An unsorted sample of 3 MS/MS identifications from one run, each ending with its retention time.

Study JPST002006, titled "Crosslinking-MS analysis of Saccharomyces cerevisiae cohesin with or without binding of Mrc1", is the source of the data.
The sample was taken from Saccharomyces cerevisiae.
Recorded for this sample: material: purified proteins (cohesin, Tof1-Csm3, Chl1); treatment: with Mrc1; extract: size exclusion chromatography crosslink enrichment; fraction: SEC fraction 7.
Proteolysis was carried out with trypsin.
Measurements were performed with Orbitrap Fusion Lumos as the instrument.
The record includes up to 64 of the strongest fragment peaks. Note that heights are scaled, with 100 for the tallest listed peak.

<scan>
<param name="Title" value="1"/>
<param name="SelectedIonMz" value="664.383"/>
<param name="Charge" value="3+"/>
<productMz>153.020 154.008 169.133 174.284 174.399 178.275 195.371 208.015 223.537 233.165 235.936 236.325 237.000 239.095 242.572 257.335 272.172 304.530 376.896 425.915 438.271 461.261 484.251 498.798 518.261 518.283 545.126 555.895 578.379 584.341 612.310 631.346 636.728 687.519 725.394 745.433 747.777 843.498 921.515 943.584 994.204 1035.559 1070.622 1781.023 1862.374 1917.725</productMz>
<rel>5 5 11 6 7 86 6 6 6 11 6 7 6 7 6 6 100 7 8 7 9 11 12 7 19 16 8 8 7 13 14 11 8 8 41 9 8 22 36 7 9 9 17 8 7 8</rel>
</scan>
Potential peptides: {"IFQELLVINPVLQPDPR": "near certain, 99%"}
Peak annotations: a2 = 233.165, y2 = 272.172, internal PVLQ = 438.271, y8^2 = 461.261, y4 = 484.251, b4 = 518.261, y9^2 = 518.283, y5 = 612.310, b5 = 631.346, y6 = 725.394, b7 = 843.498, y8 = 921.515, y9 = 1035.559, b9 = 1070.622
Retention time: 79.1 min

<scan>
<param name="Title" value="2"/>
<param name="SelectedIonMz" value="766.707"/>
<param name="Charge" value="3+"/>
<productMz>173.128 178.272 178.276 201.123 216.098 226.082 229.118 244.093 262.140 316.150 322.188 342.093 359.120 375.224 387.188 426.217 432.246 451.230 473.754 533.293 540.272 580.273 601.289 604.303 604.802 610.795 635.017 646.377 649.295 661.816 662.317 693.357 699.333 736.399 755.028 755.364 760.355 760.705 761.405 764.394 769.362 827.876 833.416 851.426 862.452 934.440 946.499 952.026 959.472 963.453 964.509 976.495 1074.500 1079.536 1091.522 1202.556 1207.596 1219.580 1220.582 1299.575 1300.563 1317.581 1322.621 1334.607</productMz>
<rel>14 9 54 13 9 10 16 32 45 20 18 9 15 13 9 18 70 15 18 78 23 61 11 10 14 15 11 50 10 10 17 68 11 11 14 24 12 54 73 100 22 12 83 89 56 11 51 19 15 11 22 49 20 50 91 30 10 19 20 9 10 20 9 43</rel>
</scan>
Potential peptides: {"ALHEELASLDQDNTDLTGLDK": "near certain, 99%"}
Peak annotations: internal SL-CO = 173.128, internal SL = 201.123, internal NT = 216.098, internal LD = 229.118, internal DQ = 244.093, y2 = 262.140, internal SLD = 316.150, b3 = 322.188, internal DQD = 359.120, y3 = 375.224, internal ASLD = 387.188, b8^2 = 426.217, y4 = 432.246, b4 = 451.230, b9-H2O^2 = 473.754, y5 = 533.293, b10^2 = 540.272, b5 = 580.273, y11-H2O^2 = 601.289, b11^2 = 604.303, b11^2+i = 604.802, y6 = 646.377, b12^2 = 661.816, b6 = 693.357, a7 = 736.399, b14-H2O^2 = 760.355, p-H2O^3 = 760.705, y7 = 761.405, b7 = 764.394, b14^2 = 769.362, b8-H2O = 833.416, b8 = 851.426, y8 = 862.452, b9-H2O = 946.499, y9-NH3 = 959.472, b9 = 964.509, y9 = 976.495, y10-NH3 = 1074.500, b10 = 1079.536, y10 = 1091.522, y11-NH3 = 1202.556, b11 = 1207.596, y11 = 1219.580, y11+i = 1220.582, y12-NH3 = 1317.581, b12 = 1322.621, y12 = 1334.607
Retention time: 43.8 min

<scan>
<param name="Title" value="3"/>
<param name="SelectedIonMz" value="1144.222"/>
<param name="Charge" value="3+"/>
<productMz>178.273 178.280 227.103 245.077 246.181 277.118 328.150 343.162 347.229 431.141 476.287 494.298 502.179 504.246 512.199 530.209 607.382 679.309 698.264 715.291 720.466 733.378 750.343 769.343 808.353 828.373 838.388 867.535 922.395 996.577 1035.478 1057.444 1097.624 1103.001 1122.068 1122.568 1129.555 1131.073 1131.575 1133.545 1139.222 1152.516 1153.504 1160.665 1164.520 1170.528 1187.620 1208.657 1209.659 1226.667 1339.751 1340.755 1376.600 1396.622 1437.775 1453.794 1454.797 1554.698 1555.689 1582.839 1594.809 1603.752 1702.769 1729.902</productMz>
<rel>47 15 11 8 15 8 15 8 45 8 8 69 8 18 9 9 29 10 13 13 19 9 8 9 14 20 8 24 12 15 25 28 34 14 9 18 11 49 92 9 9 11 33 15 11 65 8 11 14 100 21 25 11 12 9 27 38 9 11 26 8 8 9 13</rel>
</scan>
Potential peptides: {"VADEDANLNDLPETGFFENIETEFLLFTVK": "near certain, 99%"}
Peak annotations: internal PE = 227.103, internal DE = 245.077, y2 = 246.181, internal FE = 277.118, internal PET = 328.150, internal LND = 343.162, y3 = 347.229, internal ADED = 431.141, y4-H2O = 476.287, y4 = 494.298, internal FENI = 504.246, b5-H2O = 512.199, b5 = 530.209, y5 = 607.382, internal PETGFF = 679.309, b7-NH3 = 698.264, b7 = 715.291, y6 = 720.466, b8 = 828.373, y7 = 867.535, y8 = 996.577, b10 = 1057.444, y9 = 1097.624, y19-H2O^2 = 1122.068, y19-NH3^2 = 1122.568, y19^2 = 1131.073, y19^2+i = 1131.575, b11-H2O = 1152.516, b11-NH3 = 1153.504, b11 = 1170.528, y20^2 = 1187.620, y10-H2O = 1208.657, y10-H2O+i = 1209.659, y10 = 1226.667, y11 = 1339.751, y11+i = 1340.755, b13 = 1396.622, y12 = 1453.794, y12+i = 1454.797, b15 = 1554.698, b15+i = 1555.689, y13 = 1582.839, y14 = 1729.902
Retention time: 107.9 min